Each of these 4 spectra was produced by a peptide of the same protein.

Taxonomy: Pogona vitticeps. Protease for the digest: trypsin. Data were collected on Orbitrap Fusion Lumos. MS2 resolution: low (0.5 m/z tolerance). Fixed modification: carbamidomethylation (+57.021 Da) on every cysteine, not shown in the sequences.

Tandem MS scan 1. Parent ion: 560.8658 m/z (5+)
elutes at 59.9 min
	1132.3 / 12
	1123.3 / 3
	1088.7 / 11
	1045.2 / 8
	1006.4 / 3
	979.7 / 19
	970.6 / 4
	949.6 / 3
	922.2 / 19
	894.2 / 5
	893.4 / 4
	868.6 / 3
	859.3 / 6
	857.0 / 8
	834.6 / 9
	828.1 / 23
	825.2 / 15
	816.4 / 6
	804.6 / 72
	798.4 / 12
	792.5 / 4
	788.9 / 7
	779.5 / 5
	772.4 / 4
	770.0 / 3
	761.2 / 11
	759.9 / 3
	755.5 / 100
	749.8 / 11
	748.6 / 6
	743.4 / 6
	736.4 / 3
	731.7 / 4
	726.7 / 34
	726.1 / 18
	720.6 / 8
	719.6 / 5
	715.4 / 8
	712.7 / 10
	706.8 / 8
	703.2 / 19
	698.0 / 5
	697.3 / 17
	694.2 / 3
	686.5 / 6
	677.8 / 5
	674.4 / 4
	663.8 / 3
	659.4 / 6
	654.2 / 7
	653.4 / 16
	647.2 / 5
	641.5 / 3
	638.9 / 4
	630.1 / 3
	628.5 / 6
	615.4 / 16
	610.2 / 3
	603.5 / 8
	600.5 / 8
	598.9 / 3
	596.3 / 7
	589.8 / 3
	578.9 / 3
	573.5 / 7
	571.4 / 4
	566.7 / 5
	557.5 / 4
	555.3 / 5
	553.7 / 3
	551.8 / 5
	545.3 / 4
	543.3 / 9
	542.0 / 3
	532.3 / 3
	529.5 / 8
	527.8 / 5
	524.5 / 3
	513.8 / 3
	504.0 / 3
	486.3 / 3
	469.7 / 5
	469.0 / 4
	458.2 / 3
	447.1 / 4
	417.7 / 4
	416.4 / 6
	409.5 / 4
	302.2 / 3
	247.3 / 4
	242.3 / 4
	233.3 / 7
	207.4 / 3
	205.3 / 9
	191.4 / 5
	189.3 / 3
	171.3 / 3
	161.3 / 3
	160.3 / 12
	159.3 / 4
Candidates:
1. MTSAFSSMDGHEDGRELDFSALLRK (very high)
Fragment assignments: {"y(16) 2+": 922.2, "y(12) 2+": 703.2, "y(17) 2+": 979.7, "y(18) 3+": 697.3, "y(16) 3+": 615.4, "y(14) 2+": 825.2, "y(20) 2+": 1132.3, "y(19) 2+": 1088.7, "y(7)": 834.6, "a(2)": 205.3, "y(5)": 600.5, "y(18) 2+": 1045.2, "y(4)": 529.5, "b(2)": 233.3, "y(3)": 416.4, "y(8)": 949.6}

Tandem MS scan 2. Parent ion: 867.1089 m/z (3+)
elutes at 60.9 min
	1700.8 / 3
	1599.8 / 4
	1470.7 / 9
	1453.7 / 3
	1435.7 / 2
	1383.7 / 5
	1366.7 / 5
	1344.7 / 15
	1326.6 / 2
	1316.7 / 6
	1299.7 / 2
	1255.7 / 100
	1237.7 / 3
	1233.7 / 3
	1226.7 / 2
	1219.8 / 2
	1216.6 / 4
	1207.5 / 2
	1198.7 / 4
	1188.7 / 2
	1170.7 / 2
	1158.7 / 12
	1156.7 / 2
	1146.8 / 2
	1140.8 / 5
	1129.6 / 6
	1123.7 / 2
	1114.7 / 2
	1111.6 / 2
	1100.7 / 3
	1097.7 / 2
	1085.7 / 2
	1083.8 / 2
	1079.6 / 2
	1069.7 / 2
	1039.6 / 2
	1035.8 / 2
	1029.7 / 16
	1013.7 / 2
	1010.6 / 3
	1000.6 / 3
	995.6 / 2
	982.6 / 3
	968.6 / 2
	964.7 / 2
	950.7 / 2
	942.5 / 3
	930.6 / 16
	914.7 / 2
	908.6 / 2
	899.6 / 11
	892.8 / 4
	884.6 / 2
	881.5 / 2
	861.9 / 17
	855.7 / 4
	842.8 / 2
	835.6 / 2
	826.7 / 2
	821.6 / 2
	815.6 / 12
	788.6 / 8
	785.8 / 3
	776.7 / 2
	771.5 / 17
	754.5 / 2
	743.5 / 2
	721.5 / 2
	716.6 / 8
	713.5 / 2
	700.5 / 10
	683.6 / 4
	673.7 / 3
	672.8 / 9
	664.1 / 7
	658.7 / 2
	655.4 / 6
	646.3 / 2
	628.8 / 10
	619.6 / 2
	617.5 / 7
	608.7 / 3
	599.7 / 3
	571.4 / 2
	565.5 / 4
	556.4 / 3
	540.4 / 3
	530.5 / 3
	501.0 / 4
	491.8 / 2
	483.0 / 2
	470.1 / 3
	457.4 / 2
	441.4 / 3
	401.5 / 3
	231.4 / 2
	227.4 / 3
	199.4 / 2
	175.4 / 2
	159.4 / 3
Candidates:
1. SVNRNEAKTESQPEVDVWEILR (very high)
Fragment assignments: {"y(10)": 1255.7, "b(7)": 771.5, "y(8)": 1029.7, "y(7)": 930.6, "b(12)": 1344.7, "y(6)": 815.6, "y(9)": 1158.7, "b(8)": 899.6, "b(6)": 700.5, "b(12) 2+": 672.8, "y(12)": 1470.7, "y(5)": 716.6, "b(10)": 1129.6, "y(9)-H2O": 1140.8, "y(11)": 1383.7, "b(11)": 1216.6, "b(10) 2+": 565.5, "b(9) 2+": 501.0, "y(13)": 1599.8, "b(9)": 1000.6, "y(4)": 530.5, "b(9)-H2O": 982.6, "b(17) 2+": 942.5, "y(3)": 401.5, "y(10)-H2O": 1237.7, "y(14)": 1700.8, "b(10)-H2O": 1111.6, "b(18) 2+": 1035.8, "b(7)-NH3": 754.5, "b(15) 2+": 835.6, "b(5)": 571.4, "b(13) 2+": 721.5}

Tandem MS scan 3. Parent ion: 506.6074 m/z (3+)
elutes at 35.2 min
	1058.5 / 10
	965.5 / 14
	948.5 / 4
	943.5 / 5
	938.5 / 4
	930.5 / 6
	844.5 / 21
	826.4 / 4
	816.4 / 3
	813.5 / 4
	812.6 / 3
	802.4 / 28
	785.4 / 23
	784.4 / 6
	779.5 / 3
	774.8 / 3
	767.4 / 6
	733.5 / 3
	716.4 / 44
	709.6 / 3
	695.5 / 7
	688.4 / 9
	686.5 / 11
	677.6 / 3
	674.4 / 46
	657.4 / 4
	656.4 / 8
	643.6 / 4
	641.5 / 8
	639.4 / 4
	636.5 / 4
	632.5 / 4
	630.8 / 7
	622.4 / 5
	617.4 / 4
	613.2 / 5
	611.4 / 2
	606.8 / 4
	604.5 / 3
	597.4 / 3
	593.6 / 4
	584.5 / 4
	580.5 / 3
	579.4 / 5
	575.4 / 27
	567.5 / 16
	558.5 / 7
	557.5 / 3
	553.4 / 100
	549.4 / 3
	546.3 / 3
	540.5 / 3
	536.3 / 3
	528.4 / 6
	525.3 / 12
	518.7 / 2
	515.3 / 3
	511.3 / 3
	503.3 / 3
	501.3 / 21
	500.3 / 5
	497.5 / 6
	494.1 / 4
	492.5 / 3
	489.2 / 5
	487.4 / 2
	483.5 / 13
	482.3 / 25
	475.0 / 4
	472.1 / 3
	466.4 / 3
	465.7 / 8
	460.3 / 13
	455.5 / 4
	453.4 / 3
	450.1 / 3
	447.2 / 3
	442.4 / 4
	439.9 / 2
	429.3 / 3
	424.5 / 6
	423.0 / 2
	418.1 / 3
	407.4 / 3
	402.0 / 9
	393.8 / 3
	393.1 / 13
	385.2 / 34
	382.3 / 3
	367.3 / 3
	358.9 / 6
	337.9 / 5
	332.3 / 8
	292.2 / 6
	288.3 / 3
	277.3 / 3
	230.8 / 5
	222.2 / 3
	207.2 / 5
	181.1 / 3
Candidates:
1. RLDPAYQVDKGQK (very high)
Fragment assignments: {"b(5)": 553.4, "y(6)": 674.4, "b(6)": 716.4, "b(3)": 385.2, "y(7)": 802.4, "y(5)": 575.4, "b(4)": 482.3, "y(7)-NH3": 785.4, "b(7)": 844.5, "y(10) 2+": 567.5, "y(8)": 965.5, "y(4)": 460.3, "a(5)": 525.3, "b(12) 2+": 686.5, "b(9)": 1058.5, "y(7) 2+": 402.0, "a(6)": 688.4, "y(3)": 332.3, "b(8)": 943.5, "b(3)-H2O": 367.3, "b(5)-NH3": 536.3}

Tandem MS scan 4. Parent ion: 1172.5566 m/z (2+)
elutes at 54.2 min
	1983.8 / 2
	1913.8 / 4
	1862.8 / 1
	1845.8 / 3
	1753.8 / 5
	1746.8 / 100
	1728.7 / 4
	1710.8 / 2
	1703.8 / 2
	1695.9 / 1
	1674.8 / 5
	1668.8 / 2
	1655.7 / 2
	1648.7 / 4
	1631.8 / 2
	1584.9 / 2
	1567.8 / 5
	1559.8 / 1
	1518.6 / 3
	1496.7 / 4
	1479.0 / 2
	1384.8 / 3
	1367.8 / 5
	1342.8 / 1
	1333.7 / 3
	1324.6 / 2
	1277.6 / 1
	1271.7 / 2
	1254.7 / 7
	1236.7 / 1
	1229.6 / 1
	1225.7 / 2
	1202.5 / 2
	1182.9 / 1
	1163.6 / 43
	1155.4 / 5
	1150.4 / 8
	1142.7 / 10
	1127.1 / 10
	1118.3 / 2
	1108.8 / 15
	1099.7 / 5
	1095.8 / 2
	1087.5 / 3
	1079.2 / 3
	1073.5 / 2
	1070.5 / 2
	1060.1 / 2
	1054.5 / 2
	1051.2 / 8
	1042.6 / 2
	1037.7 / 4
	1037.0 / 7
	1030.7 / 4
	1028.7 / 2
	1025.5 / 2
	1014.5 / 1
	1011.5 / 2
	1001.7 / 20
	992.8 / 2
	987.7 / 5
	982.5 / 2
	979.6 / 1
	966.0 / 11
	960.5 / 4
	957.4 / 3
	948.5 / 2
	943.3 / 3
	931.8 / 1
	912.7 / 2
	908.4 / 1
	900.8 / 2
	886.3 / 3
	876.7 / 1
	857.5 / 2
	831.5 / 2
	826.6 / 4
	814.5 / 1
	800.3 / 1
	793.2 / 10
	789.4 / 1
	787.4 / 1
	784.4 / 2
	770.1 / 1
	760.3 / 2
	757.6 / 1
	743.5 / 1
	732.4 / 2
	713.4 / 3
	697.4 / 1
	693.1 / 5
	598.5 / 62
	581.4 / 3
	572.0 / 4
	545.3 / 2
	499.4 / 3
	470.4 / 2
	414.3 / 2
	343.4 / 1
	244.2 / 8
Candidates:
1. AVNECGEAEIECRLDVRVPQ (very high)
Fragment assignments: {"b(15)": 1746.8, "y(5)": 598.5, "p-H2O 2+": 1163.6, "b(17) 2+": 1001.7, "y(16) 2+": 966.0, "y(9)": 1142.7, "y(13) 2+": 793.2, "y(2)": 244.2, "y(10)-NH3": 1254.7, "y(11) 2+": 693.1, "y(13)-NH3": 1567.8, "y(11)-NH3": 1367.8, "y(15)-NH3": 1753.8, "y(12)-NH3": 1496.7, "b(15)-H2O": 1728.7, "y(7)": 826.6, "y(17) 2+": 1030.7, "b(9)": 960.5, "y(16)-NH3": 1913.8, "y(15) 2+": 886.3, "y(5)-NH3": 581.4, "y(6)": 713.4, "b(13)": 1518.6, "y(4)": 499.4, "b(9)-NH3": 943.3, "b(16)": 1845.8, "y(18) 2+": 1087.5, "y(11)": 1384.8, "b(10)": 1073.5, "b(14)": 1631.8, "b(17)-H2O": 1983.8, "b(8)": 831.5}

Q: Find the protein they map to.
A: Myosin-binding protein C, cardiac-type (MYBPC3, A0ABM5F9V1).

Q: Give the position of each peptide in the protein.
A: MTSAFSSMDGHEDGRELDFSALLRK (290-314), SVNRNEAKTESQPEVDVWEILR (320-341), RLDPAYQVDKGQK (383-395), AVNECGEAEIECRLDVRVPQ (1270-1289).

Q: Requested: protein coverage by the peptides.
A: The covered part amounts to 80 of 1289 residues (6%).